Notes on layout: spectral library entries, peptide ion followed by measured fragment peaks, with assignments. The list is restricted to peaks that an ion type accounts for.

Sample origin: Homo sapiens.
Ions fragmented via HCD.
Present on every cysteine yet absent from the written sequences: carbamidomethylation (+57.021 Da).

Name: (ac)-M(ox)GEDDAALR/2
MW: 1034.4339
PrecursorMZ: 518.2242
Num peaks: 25
158.093 1 y1-NH3
159.077 2 GE-CO internal
162.059 12 a1
175.119 10 y1
187.072 4 GE internal
190.053 92 b1
229.064 1 b2-H2O
247.075 8 b2
271.176 2 y2-NH3
288.203 6 y2
302.098 2 GED internal
312.120 2 b3-CH4SO
359.240 8 y3
376.118 2 b3
417.126 2 GEDD internal
430.278 20 y4
486.226 5 precursor-CH4SO 2+
509.218 5 precursor-H2O 2+
545.306 13 y5
606.173 2 b5
660.332 29 y6
677.212 2 b6
789.378 5 y7
828.387 5 y8-H2O
846.396 100 y8
Probability correct: 0.99

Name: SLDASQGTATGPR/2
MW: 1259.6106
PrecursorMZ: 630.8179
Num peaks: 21
159.077 5 AS internal
173.129 91 a2
187.072 6 DA internal
201.124 37 b2
216.098 7 SQ internal
256.094 4 DAS-H2O internal
274.102 4 DAS internal
316.151 63 b3
329.195 9 y3
387.189 5 b4
429.215 4 y9-NH3 2+
430.241 7 y4
437.722 8 y9 2+
501.277 8 y5
602.327 8 y6
659.351 100 y7
770.379 6 y8-NH3
787.410 62 y8
874.438 83 y9
945.472 44 y10
1060.508 66 y11
Probability correct: 0.99